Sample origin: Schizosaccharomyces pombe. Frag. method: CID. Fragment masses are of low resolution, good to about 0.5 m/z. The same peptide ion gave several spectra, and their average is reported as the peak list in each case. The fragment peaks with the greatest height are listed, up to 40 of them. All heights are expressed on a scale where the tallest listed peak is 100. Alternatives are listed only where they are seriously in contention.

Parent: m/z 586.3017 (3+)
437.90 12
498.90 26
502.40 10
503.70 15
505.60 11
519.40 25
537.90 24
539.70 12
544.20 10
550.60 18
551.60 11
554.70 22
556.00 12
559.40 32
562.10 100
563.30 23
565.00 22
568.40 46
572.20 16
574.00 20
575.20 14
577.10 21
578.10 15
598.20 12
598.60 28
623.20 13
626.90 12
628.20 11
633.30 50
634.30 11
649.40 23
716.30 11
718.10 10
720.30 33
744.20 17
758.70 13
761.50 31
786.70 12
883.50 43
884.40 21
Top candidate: LQLFFAYLQAGDNEK (prob. 0.99)
Modified residues: none
Elemental formula: C82H121N19O24
Backbone bonds with an ion: 9 of 14
Protein: Signal recognition particle subunit srp72 (srp72, O59787)
Organism: Schizosaccharomyces pombe
Residues whose order the peaks leave open: L1-Q2, L3-F4, D12-K15
Explained peaks:
  562.10 y_5
  633.30 y_6
  761.50 y_7
  437.90 y_8++
  519.40 y_9++
  554.70 y_10++
  758.70 y_13++
  502.40 b_4
  649.40 b_5
  720.30 b_6
  883.50 b_7
  498.90 b_8++
  598.60 b_10++
  626.90 b_11++
  634.30 y_6 isotope
  884.40 b_7 isotope